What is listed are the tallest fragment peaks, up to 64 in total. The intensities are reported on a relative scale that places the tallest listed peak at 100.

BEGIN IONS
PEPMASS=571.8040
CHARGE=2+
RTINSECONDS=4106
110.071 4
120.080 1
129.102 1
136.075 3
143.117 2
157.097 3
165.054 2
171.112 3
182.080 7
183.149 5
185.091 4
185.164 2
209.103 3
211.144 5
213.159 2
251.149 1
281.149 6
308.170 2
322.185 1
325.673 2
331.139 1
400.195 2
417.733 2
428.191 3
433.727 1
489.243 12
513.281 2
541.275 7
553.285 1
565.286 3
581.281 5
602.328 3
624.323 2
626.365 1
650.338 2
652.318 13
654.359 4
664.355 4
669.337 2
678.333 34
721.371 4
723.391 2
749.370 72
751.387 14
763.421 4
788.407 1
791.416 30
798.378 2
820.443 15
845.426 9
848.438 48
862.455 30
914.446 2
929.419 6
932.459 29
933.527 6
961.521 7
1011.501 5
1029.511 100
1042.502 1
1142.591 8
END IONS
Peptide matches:
#1 IPSGWIHAVY	99%
Modified residues: none | Chemical formula: C56H79N13O13 | Precursor error: +1.2 ppm | Intensity explained: 62% | Measured neutral mass: 1141.593 Da
Peak identities: 1029.511: y9 | 678.333: PSGWIH internal | 791.416: b7 | 862.455: b8 | 932.459: y8 | 489.243: y4 | 845.426: y7 | 1142.591: parent | 961.521: b9 | 182.080: y1 | 541.275: b5 | 933.527: a9 | 281.149: y2 | 183.149: a2 | 1011.501: y9-H2O | 211.144: b2 | 763.421: a7 | 654.359: b6 | 110.071: H immonium | 185.091: PS internal | 428.191: PSGW internal | 209.103: HA internal | 136.075: Y immonium | 157.097: PS-CO internal | 602.328: y5 | 171.112: AV internal | 914.446: y8-H2O | 143.117: AV-CO internal | 513.281: a5 | 308.170: HAV internal | 331.139: SGW internal | 788.407: y6 | 322.185: IHA internal | 251.149: IH internal | 626.365: a6

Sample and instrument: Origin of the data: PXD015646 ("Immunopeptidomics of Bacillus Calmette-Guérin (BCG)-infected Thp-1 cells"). Sample conditions: organism: Homo sapiens infected with Mycobacterium bovis BCG; strain: THP-1; material: macrophage-like cells (PMA-differentiated); treatment: infection with BCG-GFP; extract: HLA class I-bound peptides (W6/32 immunoprecipitation); fraction: pooled odd HPLC fractions. Digestion: none; peptides measured without protease treatment. Data were collected on Orbitrap Fusion Lumos.